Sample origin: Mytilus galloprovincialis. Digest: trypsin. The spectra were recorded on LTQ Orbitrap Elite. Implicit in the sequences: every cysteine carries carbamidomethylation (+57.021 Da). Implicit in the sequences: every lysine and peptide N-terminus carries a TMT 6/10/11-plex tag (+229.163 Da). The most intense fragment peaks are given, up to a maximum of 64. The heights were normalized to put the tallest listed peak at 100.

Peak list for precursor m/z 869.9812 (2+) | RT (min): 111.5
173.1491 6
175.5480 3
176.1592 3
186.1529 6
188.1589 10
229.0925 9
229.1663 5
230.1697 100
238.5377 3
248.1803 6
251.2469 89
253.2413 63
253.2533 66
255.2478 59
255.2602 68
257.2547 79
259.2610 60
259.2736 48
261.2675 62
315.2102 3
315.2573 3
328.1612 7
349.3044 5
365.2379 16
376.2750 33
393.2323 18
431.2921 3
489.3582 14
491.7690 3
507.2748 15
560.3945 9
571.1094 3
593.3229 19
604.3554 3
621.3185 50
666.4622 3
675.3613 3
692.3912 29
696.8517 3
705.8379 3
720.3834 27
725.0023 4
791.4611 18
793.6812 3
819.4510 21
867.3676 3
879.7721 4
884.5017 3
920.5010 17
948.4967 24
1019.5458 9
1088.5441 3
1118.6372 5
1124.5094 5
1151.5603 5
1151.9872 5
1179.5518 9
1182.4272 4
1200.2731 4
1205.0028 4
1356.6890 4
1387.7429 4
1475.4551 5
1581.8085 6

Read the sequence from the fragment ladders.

Converting the precursor at m/z 869.9812 (2+) to neutral mass gives 1737.948 Da.

y-ion series, C-terminus onward, starting at 19.018 (water plus a proton):
y1 376.2750: +357.2572 = K(+229.16)
y2 489.3582: +113.0832 = L/I
y3 560.3945: +71.0363 = A
y5 791.4611: +231.0666 = a gap consistent with A + C(+57.02)
y6 920.5010: +129.0399 = E
y8 1118.6372: +198.1362 = tentatively V + V
Mass difference, last y ion to MH+: 620.32 = a stretch that the mass alone does not identify

b series, N-terminal end first, starting from the mass of a proton (1.007):
b1 393.2323: +392.2250 = Y with the terminal +229.16
b2 507.2748: +114.0425 = N
b3 621.3185: +114.0437 = N
b4 720.3834: +99.0649 = V
b5 819.4510: +99.0676 = V
b6 948.4967: +129.0457 = E
b7 1019.5458: +71.0491 = A

Across the two ladders, b 1019.5458 to the complement of y 560.3945: 160.02 = C(+57.02)

The matched sequence, YNNVVEACALK, has a theoretical mass of 1737.949 Da. Telling L from I takes more than these masses.

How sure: 0.99
Fragment annotation: intact tag = 230.17; internal NNV = 328.16; a1 = 365.24; y1 = 376.28; b1 = 393.23; y2 = 489.36; b2 = 507.27; y3 = 560.39; a3 = 593.32; b3 = 621.32; a4 = 692.39; b4 = 720.38; y5 = 791.46; b5 = 819.45; y6 = 920.50; b6 = 948.50; b7 = 1019.55; y8 = 1118.64; a8 = 1151.56; b8 = 1179.55